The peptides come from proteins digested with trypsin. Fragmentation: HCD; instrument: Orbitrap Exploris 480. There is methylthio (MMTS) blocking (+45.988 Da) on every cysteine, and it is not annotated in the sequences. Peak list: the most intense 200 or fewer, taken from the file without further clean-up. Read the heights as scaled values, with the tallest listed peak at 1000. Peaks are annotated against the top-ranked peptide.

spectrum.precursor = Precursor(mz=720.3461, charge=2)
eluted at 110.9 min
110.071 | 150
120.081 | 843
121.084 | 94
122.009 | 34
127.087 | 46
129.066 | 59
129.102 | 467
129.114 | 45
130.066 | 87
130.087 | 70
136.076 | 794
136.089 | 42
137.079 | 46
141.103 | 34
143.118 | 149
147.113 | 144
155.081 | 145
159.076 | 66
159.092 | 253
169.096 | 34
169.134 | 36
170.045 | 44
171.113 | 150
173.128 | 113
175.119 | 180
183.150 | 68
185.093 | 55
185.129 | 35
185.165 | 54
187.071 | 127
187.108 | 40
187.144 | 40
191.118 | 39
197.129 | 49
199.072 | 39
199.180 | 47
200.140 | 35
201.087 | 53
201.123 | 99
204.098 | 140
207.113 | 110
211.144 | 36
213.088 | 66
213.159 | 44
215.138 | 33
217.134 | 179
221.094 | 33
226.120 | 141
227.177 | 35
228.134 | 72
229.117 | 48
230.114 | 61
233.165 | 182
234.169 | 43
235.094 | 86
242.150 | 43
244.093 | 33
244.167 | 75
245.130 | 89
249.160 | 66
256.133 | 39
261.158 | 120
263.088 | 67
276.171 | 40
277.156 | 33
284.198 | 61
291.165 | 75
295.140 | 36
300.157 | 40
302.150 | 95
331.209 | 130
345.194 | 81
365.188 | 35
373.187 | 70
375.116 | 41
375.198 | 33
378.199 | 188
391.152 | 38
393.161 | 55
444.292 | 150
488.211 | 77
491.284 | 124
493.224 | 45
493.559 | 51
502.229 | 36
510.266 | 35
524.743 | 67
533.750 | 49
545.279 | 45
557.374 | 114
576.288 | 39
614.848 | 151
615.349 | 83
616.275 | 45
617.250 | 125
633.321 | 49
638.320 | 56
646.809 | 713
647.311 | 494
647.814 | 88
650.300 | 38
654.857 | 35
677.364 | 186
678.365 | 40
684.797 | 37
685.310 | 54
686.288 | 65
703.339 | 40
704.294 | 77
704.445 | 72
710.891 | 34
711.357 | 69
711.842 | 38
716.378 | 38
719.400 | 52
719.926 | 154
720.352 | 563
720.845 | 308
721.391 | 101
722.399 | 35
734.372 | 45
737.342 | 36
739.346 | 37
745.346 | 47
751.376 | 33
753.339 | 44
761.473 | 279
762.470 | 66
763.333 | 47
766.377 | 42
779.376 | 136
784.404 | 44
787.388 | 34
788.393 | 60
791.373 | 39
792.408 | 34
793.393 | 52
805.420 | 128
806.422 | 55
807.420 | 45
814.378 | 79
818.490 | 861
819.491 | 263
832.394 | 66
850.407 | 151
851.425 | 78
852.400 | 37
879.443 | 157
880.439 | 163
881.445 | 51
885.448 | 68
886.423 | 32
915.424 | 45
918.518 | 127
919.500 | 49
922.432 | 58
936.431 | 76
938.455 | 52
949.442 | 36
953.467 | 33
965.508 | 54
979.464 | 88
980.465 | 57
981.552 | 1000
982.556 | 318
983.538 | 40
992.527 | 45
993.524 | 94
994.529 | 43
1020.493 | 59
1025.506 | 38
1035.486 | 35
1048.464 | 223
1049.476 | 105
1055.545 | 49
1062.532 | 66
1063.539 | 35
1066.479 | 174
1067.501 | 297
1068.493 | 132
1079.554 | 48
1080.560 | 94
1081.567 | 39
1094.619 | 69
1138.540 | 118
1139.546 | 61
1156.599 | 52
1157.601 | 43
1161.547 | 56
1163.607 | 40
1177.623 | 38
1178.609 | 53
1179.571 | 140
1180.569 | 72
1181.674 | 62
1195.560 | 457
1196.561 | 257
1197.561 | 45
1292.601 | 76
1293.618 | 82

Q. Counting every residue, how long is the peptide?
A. It contains 13 residues.

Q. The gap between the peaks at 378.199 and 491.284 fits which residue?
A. Taking the difference yields 113.085, in agreement with leucine or isoleucine (L/I), residue mass 113.084.

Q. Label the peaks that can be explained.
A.
| m/z | ion |
|---|---|
| 147.113 | y1 |
| 291.165 | y3 |
| 378.199 | y4 |
| 491.284 | y5 |
| 677.364 | y6 |
| 805.420 | y7 |
| 1067.501 | y9 |
| 1138.540 | y10 |
| 1195.560 | y11 |
| 646.809 | y12++ |
| 245.130 | b2 |
| 302.150 | b3 |
| 373.187 | b4 |
| 763.333 | b7 |
| 129.102 | y1-H2O |
| 130.087 | y1-NH3 |
| 788.393 | y7-NH3 |
| 217.134 | a2 |
| 345.194 | a4 |
| 226.120 | internal-PGA |
| 375.116 | internal-PGAC |
| 120.081 | immonium F |
| 159.092 | immonium W |
| 121.084 | immonium F iso1 |
| 647.311 | y12++ iso1 |
| 647.814 | y12++ iso2 |
| 678.365 | y6 iso1 |
| 806.422 | y7 iso1 |
| 807.420 | y7 iso2 |
| 1139.546 | y10 iso1 |
| 1196.561 | y11 iso1 |
| 1197.561 | y11 iso2 |

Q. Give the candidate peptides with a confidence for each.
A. FPGACLQWLSGSK - near certain, 99%

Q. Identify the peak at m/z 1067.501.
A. m/z 1067.501 is identified as y9, representing the last 9 residues (CLQWLSGSK), charge 1+.

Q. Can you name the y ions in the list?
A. y1, y3, y4, y5, y6, y7, y9, y10, y11 and y12.